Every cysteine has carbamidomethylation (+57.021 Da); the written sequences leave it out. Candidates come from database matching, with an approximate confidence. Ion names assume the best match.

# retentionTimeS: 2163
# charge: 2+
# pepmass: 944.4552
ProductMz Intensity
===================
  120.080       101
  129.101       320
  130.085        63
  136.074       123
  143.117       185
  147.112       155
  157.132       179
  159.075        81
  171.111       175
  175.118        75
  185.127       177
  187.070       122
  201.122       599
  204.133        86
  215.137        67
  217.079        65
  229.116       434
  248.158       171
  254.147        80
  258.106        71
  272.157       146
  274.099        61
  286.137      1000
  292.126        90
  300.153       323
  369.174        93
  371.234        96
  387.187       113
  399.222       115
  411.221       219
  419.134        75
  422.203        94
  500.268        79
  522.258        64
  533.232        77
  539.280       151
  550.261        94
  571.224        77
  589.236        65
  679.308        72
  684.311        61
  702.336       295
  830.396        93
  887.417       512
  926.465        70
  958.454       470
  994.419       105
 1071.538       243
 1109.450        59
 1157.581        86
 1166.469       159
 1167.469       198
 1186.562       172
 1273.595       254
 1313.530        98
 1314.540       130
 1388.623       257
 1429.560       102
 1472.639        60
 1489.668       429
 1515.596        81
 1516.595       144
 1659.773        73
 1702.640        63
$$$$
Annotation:
  129.101 y1-H2O
  130.085 y1-NH3
  136.074 imm Y
  143.117 int(IG-CO)
  147.112 y1
  157.132 int(LA-CO)
  171.111 int(IG)
  185.127 int(LA)
  201.122 a2
  215.137 int(LT)
  217.079 int(TD)
  229.116 b2
  248.158 y2
  254.147 int(GLT-H2O)
  272.157 int(GLT)
  286.137 b3
  292.126 int(QY)
  300.153 int(DLA)
  387.187 int(GLTD)
  399.222 b4
  411.221 y3
  500.268 b5
  539.280 y4
  684.311 b7-H2O
  830.396 y6
  887.417 y7
  958.454 y8
  1071.538 y9
  1273.595 y11
  1388.623 y12
  1472.639 y13-NH3
  1489.668 y13
  1659.773 y15
First choice: DIGLTDSDLAGQYQYTK
Certainty: 0.99
Modifications: none; Chemical formula: C82H126N20O31; Monoisotopic mass: 1886.8898 Da; Mass error: +3.2 ppm; Share of listed intensity explained: 70%; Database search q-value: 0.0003; Residues whose order the peaks leave open: D1-I2, S7-D8, Q12-Y13

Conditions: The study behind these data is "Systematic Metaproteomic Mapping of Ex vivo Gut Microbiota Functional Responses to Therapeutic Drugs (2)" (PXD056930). Sample details: organism: human gut metagenome; material: feces (ex vivo cultured gut microbiota). Peptides were produced with trypsin as the protease. The peptide ions were fragmented by HCD; the mass spectrometer was Orbitrap Exploris 480.